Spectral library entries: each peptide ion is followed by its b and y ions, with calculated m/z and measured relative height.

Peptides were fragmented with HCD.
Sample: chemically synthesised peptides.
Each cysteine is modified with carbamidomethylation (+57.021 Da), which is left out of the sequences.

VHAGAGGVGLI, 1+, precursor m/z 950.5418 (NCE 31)
productMz=851.473 y=380 annotation=y10
productMz=819.447 y=620 annotation=b10
productMz=714.414 y=170 annotation=y9
productMz=706.363 y=460 annotation=b9
productMz=649.342 y=1000 annotation=b8
productMz=550.273 y=710 annotation=b7
productMz=493.252 y=260 annotation=b6
productMz=436.230 y=570 annotation=b5
productMz=365.193 y=260 annotation=b4
productMz=308.172 y=510 annotation=b3
productMz=237.135 y=690 annotation=b2

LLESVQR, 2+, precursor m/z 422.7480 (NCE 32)
productMz=731.405 y=320 annotation=y6
productMz=618.321 y=1000 annotation=y5
productMz=489.278 y=360 annotation=y4
productMz=402.246 y=40 annotation=y3
productMz=303.178 y=40 annotation=y2
productMz=227.175 y=120 annotation=b2
productMz=175.119 y=110 annotation=y1

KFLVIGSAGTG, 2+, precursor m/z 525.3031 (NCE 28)
productMz=974.567 y=30 annotation=b10
productMz=873.519 y=1000 annotation=b9
productMz=816.498 y=590 annotation=b8
productMz=774.436 y=50 annotation=y9
productMz=745.461 y=270 annotation=b7
productMz=661.352 y=100 annotation=y8
productMz=658.429 y=120 annotation=b6
productMz=601.407 y=970 annotation=b5
productMz=562.283 y=540 annotation=y7
productMz=488.323 y=800 annotation=b4
productMz=487.787 y=240 annotation=b10 2+
productMz=449.199 y=420 annotation=y6
productMz=437.263 y=80 annotation=b9 2+
productMz=408.753 y=80 annotation=b8 2+
productMz=392.178 y=40 annotation=y5
productMz=389.255 y=310 annotation=b3
productMz=373.234 y=60 annotation=b7 2+
productMz=305.146 y=70 annotation=y4
productMz=276.171 y=130 annotation=b2
productMz=234.108 y=250 annotation=y3
productMz=177.087 y=600 annotation=y2

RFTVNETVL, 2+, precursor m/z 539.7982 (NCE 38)
productMz=947.495 y=86 annotation=b8
productMz=848.426 y=700 annotation=b7
productMz=747.378 y=1000 annotation=b6
productMz=618.336 y=971 annotation=b5
productMz=504.293 y=671 annotation=b4
productMz=461.261 y=14 annotation=y4
productMz=424.717 y=29 annotation=b7 2+
productMz=405.224 y=400 annotation=b3
productMz=374.193 y=43 annotation=b6 2+
productMz=309.672 y=29 annotation=b5 2+
productMz=304.177 y=114 annotation=b2
productMz=252.650 y=14 annotation=b4 2+
productMz=231.170 y=200 annotation=y2
productMz=132.102 y=357 annotation=y1

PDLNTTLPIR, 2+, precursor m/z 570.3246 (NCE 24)
productMz=1042.589 y=500 annotation=y9
productMz=965.530 y=30 annotation=b9
productMz=927.562 y=850 annotation=y8
productMz=814.478 y=980 annotation=y7
productMz=755.393 y=200 annotation=b7
productMz=700.435 y=730 annotation=y6
productMz=642.309 y=100 annotation=b6
productMz=599.388 y=770 annotation=y5
productMz=541.262 y=230 annotation=b5
productMz=498.340 y=390 annotation=y4
productMz=464.285 y=20 annotation=y8 2+
productMz=440.214 y=410 annotation=b4
productMz=385.256 y=890 annotation=y3
productMz=326.171 y=570 annotation=b3
productMz=288.203 y=30 annotation=y2
productMz=213.087 y=1000 annotation=b2
productMz=175.119 y=190 annotation=y1

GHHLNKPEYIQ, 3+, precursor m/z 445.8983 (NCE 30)
productMz=1076.527 y=70 annotation=b9
productMz=913.464 y=40 annotation=b8
productMz=687.369 y=90 annotation=b6
productMz=595.309 y=80 annotation=b10 2+
productMz=559.274 y=130 annotation=b5
productMz=538.767 y=500 annotation=b9 2+
productMz=457.236 y=120 annotation=b8 2+
productMz=445.231 y=100 annotation=b4
productMz=344.188 y=30 annotation=b6 2+
productMz=332.147 y=220 annotation=b3
productMz=260.160 y=70 annotation=y2
productMz=195.088 y=400 annotation=b2
productMz=147.076 y=1000 annotation=y1

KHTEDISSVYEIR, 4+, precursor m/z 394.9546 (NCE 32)
productMz=898.427 y=100 annotation=b8
productMz=811.394 y=60 annotation=b7
productMz=724.362 y=80 annotation=b6
productMz=679.377 y=40 annotation=y5
productMz=611.278 y=220 annotation=b5
productMz=580.309 y=860 annotation=y4
productMz=496.251 y=20 annotation=b4
productMz=449.717 y=30 annotation=b8 2+
productMz=427.224 y=20 annotation=y7 2+
productMz=417.246 y=840 annotation=y3
productMz=406.201 y=50 annotation=b7 2+
productMz=367.209 y=30 annotation=b3
productMz=362.685 y=90 annotation=b6 2+
productMz=306.143 y=100 annotation=b5 2+
productMz=290.658 y=90 annotation=y4 2+
productMz=288.203 y=1000 annotation=y2
productMz=266.161 y=110 annotation=b2
productMz=175.119 y=660 annotation=y1

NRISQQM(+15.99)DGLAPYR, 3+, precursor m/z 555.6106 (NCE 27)
productMz=1230.590 y=20 annotation=b11
productMz=1159.552 y=20 annotation=b10
productMz=1066.499 y=20 annotation=y9
productMz=1046.468 y=190 annotation=b9
productMz=989.447 y=30 annotation=b8
productMz=938.440 y=170 annotation=y8
productMz=874.420 y=90 annotation=b7
productMz=791.405 y=720 annotation=y7
productMz=727.385 y=410 annotation=b6
productMz=676.378 y=550 annotation=y6
productMz=619.356 y=280 annotation=y5
productMz=615.798 y=30 annotation=b11 2+
productMz=599.326 y=480 annotation=b5
productMz=580.280 y=70 annotation=b10 2+
productMz=533.753 y=60 annotation=y9 2+
productMz=523.738 y=200 annotation=b9 2+
productMz=506.272 y=1000 annotation=y4
productMz=495.227 y=50 annotation=b8 2+
productMz=471.267 y=180 annotation=b4
productMz=469.724 y=60 annotation=y8 2+
productMz=437.714 y=210 annotation=b7 2+
productMz=435.235 y=850 annotation=y3
productMz=384.235 y=180 annotation=b3
productMz=364.196 y=190 annotation=b6 2+
productMz=338.182 y=50 annotation=y2
productMz=300.167 y=70 annotation=b5 2+
productMz=271.151 y=160 annotation=b2
productMz=253.640 y=60 annotation=y4 2+
productMz=218.121 y=150 annotation=y3 2+
productMz=175.119 y=70 annotation=y1

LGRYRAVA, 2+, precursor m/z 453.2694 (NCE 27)
productMz=579.325 y=662 annotation=y5
productMz=408.746 y=1000 annotation=b7 2+
productMz=396.727 y=162 annotation=y7 2+
productMz=368.217 y=368 annotation=y6 2+
productMz=359.211 y=353 annotation=b6 2+
productMz=327.214 y=235 annotation=b3
productMz=323.693 y=559 annotation=b5 2+
productMz=189.123 y=118 annotation=y2
productMz=171.113 y=132 annotation=b2

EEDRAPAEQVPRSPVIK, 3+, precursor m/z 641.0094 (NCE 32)
productMz=1125.517 y=40 annotation=b10
productMz=1026.449 y=100 annotation=b9
productMz=898.390 y=130 annotation=b8
productMz=895.572 y=30 annotation=y8
productMz=887.958 y=460 annotation=b16 2+
productMz=831.416 y=1000 annotation=b15 2+
productMz=796.504 y=220 annotation=y7
productMz=781.882 y=40 annotation=b14 2+
productMz=769.348 y=50 annotation=b7
productMz=733.355 y=130 annotation=b13 2+
productMz=696.404 y=30 annotation=y13 2+
productMz=689.839 y=60 annotation=b12 2+
productMz=660.885 y=50 annotation=y12 2+
productMz=601.258 y=40 annotation=b5
productMz=563.262 y=20 annotation=b10 2+
productMz=530.221 y=40 annotation=b4
productMz=513.728 y=60 annotation=b9 2+
productMz=512.319 y=50 annotation=y9 2+
productMz=456.318 y=10 annotation=y4
productMz=449.699 y=30 annotation=b8 2+
productMz=398.756 y=50 annotation=y7 2+
productMz=260.197 y=220 annotation=y2
productMz=259.092 y=20 annotation=b2
productMz=147.113 y=470 annotation=y1